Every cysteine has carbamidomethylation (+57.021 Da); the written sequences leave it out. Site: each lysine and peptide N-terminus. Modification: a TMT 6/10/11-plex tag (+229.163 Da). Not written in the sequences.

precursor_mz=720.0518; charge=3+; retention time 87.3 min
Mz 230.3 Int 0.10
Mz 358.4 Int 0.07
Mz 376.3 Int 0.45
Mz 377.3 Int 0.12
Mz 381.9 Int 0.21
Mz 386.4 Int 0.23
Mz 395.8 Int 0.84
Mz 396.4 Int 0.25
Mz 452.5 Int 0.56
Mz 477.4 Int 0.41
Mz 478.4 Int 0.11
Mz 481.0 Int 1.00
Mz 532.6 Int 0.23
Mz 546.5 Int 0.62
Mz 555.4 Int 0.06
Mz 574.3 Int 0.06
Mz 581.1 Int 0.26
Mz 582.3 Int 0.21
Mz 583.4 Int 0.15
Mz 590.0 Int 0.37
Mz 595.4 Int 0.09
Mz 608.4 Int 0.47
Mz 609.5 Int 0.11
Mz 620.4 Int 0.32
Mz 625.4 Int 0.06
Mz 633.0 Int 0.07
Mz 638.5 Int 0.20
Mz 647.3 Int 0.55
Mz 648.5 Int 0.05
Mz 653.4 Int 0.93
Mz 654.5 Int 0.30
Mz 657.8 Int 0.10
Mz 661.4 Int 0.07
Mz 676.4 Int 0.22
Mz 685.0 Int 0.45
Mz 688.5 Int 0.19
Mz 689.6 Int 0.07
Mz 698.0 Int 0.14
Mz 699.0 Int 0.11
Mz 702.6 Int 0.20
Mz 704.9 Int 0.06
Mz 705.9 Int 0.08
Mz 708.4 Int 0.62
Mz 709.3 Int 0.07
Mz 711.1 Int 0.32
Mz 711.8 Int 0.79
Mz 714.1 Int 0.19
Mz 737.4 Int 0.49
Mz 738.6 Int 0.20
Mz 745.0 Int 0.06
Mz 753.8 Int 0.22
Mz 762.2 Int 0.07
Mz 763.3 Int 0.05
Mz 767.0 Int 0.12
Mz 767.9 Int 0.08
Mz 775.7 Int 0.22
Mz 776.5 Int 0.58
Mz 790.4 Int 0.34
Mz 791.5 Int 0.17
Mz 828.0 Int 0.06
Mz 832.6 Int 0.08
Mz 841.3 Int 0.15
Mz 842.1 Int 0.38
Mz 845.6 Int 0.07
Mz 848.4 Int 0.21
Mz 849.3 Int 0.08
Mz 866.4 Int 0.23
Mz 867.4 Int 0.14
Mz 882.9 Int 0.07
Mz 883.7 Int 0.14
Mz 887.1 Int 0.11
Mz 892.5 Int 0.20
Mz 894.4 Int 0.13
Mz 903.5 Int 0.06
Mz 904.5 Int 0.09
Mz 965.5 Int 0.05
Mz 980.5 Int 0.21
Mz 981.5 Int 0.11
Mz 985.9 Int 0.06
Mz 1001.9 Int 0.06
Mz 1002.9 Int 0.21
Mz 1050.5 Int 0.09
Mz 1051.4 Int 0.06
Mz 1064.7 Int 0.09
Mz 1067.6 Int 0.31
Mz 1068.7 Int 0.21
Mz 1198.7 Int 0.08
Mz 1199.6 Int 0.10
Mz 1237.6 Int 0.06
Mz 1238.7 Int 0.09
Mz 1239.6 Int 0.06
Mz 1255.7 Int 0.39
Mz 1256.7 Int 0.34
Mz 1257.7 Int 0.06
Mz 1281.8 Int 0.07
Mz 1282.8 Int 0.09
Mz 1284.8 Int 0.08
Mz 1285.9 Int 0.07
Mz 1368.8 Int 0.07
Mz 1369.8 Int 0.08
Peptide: GVPVAHLGMSNEEMTK
How sure: almost certain
Modified residues: only the fixed ones; Chemical formula: C87[13C]8H158N22[15N]2O28S2; Share of listed intensity explained: 60%; Protein: 60S ribosomal protein L10a (PAPYR_5675, A0ABQ8UKK6); Protein positions: 170-185; Observed mass: 2157.134 Da; Peptide ends: one end was not made by the enzyme; Residues whose order the peaks leave open: G1-V2, P3-A5
Assignments:
ion	m/z
y1	376.3
y2	477.4
y3	608.4
y4	737.4
y5	866.4
y6	980.5
y7	1067.6
y8	1198.7
y9	1255.7
y10 2+	685.0
y11 2+	753.8
y14 2+	887.1
b2	386.4
b5	653.4
b6	790.4
b6 2+	395.8
b7	903.5
b7 2+	452.5
b8 2+	481.0
b9 2+	546.5
b10 2+	590.0
b11 2+	647.3
b12 2+	711.8
y7-NH3	1050.5
y9-H2O	1237.6
b12-H2O 2+	702.6
b13-H2O 2+	767.0
precursor-H2O 3+	714.1
y1 M+1	377.3
y2 M+1	478.4
y3 M+1	609.5
b5 M+1	654.5
y4 M+1	738.6
b6 M+1	791.5
y5 M+1	867.4
y6 M+1	981.5
y7-NH3 M+1	1051.4
y7 M+1	1068.7
y9 M+1	1256.7

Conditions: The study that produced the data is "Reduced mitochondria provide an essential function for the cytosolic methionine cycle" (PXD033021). The sample material stems from Paratrimastix pyriformis. The sample: material: cells; tmt channels: differential centrifugation subcellular fractions (LOPIT). Digestion protease: trypsin. Instrument used: Orbitrap Fusion. Fragmentation used: CID. Fragment masses are of low resolution, good to about 0.5 m/z.